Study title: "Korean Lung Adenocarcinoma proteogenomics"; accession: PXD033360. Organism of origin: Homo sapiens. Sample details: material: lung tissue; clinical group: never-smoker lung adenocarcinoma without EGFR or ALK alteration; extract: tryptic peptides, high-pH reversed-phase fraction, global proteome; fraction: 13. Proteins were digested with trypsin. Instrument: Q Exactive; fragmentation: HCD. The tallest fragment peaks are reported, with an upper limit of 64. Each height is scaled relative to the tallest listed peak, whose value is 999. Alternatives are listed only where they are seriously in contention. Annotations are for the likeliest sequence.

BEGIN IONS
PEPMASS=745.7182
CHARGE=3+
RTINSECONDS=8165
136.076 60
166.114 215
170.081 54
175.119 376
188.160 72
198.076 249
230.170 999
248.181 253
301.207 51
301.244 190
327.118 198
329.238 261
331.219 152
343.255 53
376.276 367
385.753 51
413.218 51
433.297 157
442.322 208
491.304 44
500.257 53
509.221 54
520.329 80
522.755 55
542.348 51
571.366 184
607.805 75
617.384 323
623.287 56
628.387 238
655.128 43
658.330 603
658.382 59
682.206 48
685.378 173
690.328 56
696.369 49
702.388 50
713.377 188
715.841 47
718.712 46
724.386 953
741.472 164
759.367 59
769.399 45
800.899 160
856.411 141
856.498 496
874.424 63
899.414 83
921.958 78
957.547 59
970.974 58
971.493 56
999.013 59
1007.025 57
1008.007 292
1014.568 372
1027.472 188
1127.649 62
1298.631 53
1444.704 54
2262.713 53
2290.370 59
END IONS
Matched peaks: y2++ at 166.11 | y1+ at 175.12 | cleaved tag at 230.17 | a1+ at 301.24 | b1+ at 329.24 | y2+ at 331.22 | b2+ at 442.32 | y4-NH3+ at 500.26 | b3+ at 571.37 | b4+ at 628.39 | y12-CH4SO++ at 658.33 | y12++ at 690.33 | p-CH4SO+++ at 724.39 | b5+ at 741.47 | b6+ at 856.50 | b7+ at 957.55 | b8+ at 1014.57 | b9+ at 1127.65
Candidate sequences:
* (+229.16)-VIEGLDTGLQGM(+15.99)C(+57.02)VGERR (high, 99%)
Molecular formula: C89[13C]4H160N27[15N]O31S2 | Monoisotopic mass: 2234.1350 Da | Neutral mass: 2234.133 Da